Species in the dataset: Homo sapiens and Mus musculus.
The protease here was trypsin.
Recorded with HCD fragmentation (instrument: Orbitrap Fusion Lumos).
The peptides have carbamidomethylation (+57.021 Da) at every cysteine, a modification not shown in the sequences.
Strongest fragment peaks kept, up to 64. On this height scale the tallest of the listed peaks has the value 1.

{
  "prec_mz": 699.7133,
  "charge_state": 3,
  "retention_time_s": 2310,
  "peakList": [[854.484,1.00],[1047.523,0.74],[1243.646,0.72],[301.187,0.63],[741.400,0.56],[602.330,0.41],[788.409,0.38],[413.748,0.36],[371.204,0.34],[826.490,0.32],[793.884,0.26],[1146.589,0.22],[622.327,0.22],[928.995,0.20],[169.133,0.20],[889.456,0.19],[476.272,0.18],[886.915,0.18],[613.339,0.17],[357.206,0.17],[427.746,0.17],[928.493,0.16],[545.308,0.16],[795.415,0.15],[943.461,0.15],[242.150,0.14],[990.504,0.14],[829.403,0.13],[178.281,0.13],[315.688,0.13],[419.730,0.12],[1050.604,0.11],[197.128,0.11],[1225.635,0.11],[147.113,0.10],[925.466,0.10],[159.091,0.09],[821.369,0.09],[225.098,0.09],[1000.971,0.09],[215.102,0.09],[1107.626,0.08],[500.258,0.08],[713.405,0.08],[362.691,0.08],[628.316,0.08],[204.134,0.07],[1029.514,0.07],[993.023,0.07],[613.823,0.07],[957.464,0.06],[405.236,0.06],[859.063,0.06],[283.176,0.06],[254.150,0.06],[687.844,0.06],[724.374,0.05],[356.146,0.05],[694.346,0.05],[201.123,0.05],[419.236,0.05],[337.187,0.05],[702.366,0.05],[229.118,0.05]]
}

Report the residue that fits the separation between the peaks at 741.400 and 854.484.
Difference 113.084, in line with leucine or isoleucine (L/I) (residue mass 113.084).

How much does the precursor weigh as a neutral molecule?
Take the m/z, subtract 1.00728, multiply what remains by 3, and you get 2096.118 Da.

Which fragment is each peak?
  147.113 y1 +K
  204.134 y2 +G
  301.187 y3 +P
  545.308 y5 +PF
  602.330 y6 +G
  788.409 y7 +W
  889.456 y8 +T
  990.504 y9 +T
  1047.523 y10 +G
  1146.589 y11 +V
  1243.646 y12 +P
  622.327 y12 2+
  928.493 y17 2+
  242.150 b2 +IQ
  613.339 b5 +SRQ
  741.400 b6 +Q
  371.204 b6 2+
  854.484 b7 +L
  427.746 b7 2+
  476.272 b8 2+ +P
  1050.604 b9 +V
  1107.626 b10 +G
  283.176 y3-H2O
  1029.514 y10-H2O
  1225.635 y12-H2O
  724.374 b6-NH3
  362.691 b6-NH3 2+
  419.236 b7-NH3 2+
  713.405 a6
  826.490 a7
  169.133 internal-PV-CO
  197.128 internal-PV
  254.150 internal-PVG
  500.258 internal-QSRQ
  159.091 immonium W
  928.995 y17 2+ isotope

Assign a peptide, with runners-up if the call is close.
IQSRQQLPVGTTWGPFPGK
Match confidence: near certain

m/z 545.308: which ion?
Ion: y5. m/z: 545.308. Corresponds to the last 5 residues (PFPGK), charge 1+.

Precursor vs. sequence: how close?
Referenced to the computed m/z of 699.7128, the error is +0.6 ppm.

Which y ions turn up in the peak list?
y1, y2, y3, y5, y6, y7, y8, y9, y10, y11, y12 and y17.